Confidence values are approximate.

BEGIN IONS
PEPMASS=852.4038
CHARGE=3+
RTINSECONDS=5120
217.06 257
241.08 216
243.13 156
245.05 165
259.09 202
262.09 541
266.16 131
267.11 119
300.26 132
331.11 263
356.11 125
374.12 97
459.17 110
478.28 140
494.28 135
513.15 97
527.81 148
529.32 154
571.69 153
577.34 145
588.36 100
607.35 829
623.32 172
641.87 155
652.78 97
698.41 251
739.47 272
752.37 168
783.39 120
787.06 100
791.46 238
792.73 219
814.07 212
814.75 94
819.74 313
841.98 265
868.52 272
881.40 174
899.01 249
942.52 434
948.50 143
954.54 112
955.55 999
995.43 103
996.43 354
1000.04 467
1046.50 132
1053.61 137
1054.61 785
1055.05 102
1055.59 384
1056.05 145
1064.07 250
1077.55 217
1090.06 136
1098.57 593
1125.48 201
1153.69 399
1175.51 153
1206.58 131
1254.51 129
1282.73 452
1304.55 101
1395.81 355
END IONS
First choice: M(+15.99)NS(+79.97)QDSNTSVLEVVSEK(+4.03)PLSER(+6.02)
Assignment confidence: 0.99
Modifications: oxidation on M1, phosphorylation on S3, a SILAC label on K17 and a heavy SILAC label on R22
Chemical formula: C94[13C]6H166[2H]4N29O44PS
Backbone bonds with an ion: 15 of 21
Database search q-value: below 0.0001
Source protein: DNA helicase MCM8 (MCM8, Q9UJA3)
Residues: 628-649
Order not fixed by the main ion series: M1-N2, S9-V10, P18-R22
Ions assigned: 955.55 y8, 607.35 y5, 1054.61 y9, 1098.57 y20-98^2+, 262.09 b2, 1000.04 y18^2+, 1282.73 y11, 942.52 y17^2+, 1153.69 y10, 1395.81 y12, 819.74 precursor-98^3+, 868.52 y7, 739.47 y6, 841.98 y15^2+, 331.11 b3-98, 698.41 y12^2+, 1064.07 y19^2+, 899.01 y16^2+, 791.46 y14^2+, 245.05 b2-17, 243.13 internal LE, 641.87 y11^2+, 1175.51 b11-98, 527.81 y9^2+, 577.34 y10^2+, 478.28 y8^2+, 459.17 b4-98, 1055.05 y19-18^2+, 1304.55 b12-98

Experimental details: Material from Homo sapiens was analysed. Sample details: strain: Jurkat (CD22BBz CAR clone) co-incubated with NALM6; material: cells; time: 15 min co-incubation; extract: phosphopeptides (TiO2 and Fe-NTA enrichment); fraction: high pH fraction 5. Cleavage enzyme: trypsin. Fragment spectra were generated by HCD and measured on Q Exactive HF-X.